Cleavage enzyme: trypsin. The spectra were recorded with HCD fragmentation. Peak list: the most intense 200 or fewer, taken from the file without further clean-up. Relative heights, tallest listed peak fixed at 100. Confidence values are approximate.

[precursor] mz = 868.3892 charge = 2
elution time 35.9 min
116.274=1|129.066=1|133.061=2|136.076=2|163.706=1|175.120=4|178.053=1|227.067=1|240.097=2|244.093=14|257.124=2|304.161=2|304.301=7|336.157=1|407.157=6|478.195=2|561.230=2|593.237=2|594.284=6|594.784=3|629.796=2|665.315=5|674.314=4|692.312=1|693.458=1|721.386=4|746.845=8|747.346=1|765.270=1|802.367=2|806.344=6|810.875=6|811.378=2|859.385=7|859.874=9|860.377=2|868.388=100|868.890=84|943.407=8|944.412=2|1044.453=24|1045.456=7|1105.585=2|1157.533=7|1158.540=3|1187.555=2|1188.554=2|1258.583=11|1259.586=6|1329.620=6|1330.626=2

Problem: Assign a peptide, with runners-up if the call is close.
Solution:
1. DQYATITHNVC(+57.02)EER (confidence 99%)

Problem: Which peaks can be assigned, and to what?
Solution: y1 = 175.120, y2 = 304.161, y4 = 593.237, y6 = 806.344, y7 = 943.407, y8 = 1044.453, y9 = 1157.533, y10 = 1258.583, y10++ = 629.796, y11 = 1329.620, y11++ = 665.315, y12++ = 746.845, y13++ = 810.875, b2 = 244.093, b3 = 407.157, b4 = 478.195, y13-NH3++ = 802.367, b2-NH3 = 227.067, b5-H2O = 561.230, b6-H2O = 674.314, precursor-H2O++ = 859.385, precursor-NH3++ = 859.874, precursor++ = 868.388, YAT internal = 336.157, imm. Y = 136.076, y12++ 13C = 747.346, y13++ 13C = 811.378, precursor-NH3++ 13C = 860.377, precursor++ 13C = 868.890, y7 13C = 944.412, y8 13C = 1045.456, y9 13C = 1158.540, y10 13C = 1259.586, y11 13C = 1330.626

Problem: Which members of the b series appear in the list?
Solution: b2, b3 and b4.

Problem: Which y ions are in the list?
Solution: y1, y2, y4, y6, y7, y8, y9, y10, y11, y12 and y13.

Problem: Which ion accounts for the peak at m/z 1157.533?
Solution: What appears at m/z 1157.533 is y9, namely the last 9 residues (ITHNVCEER), charge 1+.